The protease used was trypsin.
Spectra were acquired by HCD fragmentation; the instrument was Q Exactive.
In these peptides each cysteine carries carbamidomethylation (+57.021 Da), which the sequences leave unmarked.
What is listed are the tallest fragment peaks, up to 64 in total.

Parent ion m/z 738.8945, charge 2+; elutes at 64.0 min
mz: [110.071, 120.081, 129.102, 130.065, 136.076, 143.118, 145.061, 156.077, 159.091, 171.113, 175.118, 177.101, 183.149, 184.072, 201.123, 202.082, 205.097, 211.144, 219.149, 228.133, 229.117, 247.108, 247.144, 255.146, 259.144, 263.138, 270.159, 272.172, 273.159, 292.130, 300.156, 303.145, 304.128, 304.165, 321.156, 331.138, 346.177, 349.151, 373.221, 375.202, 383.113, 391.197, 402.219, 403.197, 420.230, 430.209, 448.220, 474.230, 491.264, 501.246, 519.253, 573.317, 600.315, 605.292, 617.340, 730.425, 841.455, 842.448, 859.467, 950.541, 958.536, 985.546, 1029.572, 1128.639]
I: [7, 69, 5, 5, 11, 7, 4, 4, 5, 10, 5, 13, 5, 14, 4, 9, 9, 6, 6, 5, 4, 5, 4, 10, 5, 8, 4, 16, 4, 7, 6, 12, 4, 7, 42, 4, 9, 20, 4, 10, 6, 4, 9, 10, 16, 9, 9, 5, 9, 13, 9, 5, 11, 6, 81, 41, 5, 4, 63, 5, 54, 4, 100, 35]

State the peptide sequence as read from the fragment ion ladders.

The precursor has m/z 738.8945 and charge 2+, which gives a neutral mass of 1475.774 Da.

Reading from the C-terminal end, the y series starts at water plus a proton (19.018):
y1 175.118: +156.100 = R
y2 272.172: +97.054 = P
y3 373.221: +101.049 = T
y5 617.340: +244.119 = perhaps F + P, or L/I + M (order unknown)
y6 730.425: +113.085 = L/I
y7 859.467: +129.042 = E
y8 958.536: +99.069 = V
y9 1029.572: +71.036 = A
y10 1128.639: +99.067 = V
The gap from the last y ion to the whole peptide (MH+) is 348.14, which corresponds to unidentified residues

b ladder from the N-terminus, baseline proton = 1.007:
b2 145.061: +144.054 = perhaps G + S (order unknown)
b3 202.082: +57.021 = G
b4 349.151: +147.069 = F
b5 448.220: +99.069 = V
b6 519.253: +71.033 = A

From these steps alone: {144.054}GFVAVEL{244.119}TPR. L is written for L/I.

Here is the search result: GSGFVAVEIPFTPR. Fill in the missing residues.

GS accounts for the 144.054 gap (calc. 144.053).
PF accounts for the 244.119 gap (calc. 244.121).
The peptide's calculated mass is 1475.777 Da.

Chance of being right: 99%
Ions assigned:
- 120.081: imm. F
- 143.118: internal VA-CO
- 145.061: b(2)
- 171.113: internal VA
- 175.118: y(1)
- 177.101: internal GF-CO
- 183.149: internal IP-CO
- 184.072: b(3)-H2O
- 201.123: internal VE-CO
- 202.082: b(3)
- 205.097: internal GF
- 211.144: internal IP
- 219.149: internal FV-CO
- 229.117: internal VE
- 247.144: internal FV
- 255.146: y(2)-NH3
- 272.172: y(2)
- 292.130: internal SGF
- 300.156: internal AVE
- 304.165: internal GFV
- 321.156: a(4)
- 331.138: b(4)-H2O
- 346.177: internal PFT
- 349.151: b(4)
- 373.221: y(3)
- 375.202: internal GFVA
- 391.197: internal SGFV
- 430.209: b(5)-H2O
- 448.220: b(5)
- 491.264: a(6)
- 501.246: b(6)-H2O
- 519.253: b(6)
- 600.315: b(7)-H2O
- 617.340: y(5)
- 730.425: y(6)
- 841.455: y(7)-H2O
- 842.448: b(9)-H2O
- 859.467: y(7)
- 958.536: y(8)
- 1029.572: y(9)
- 1128.639: y(10)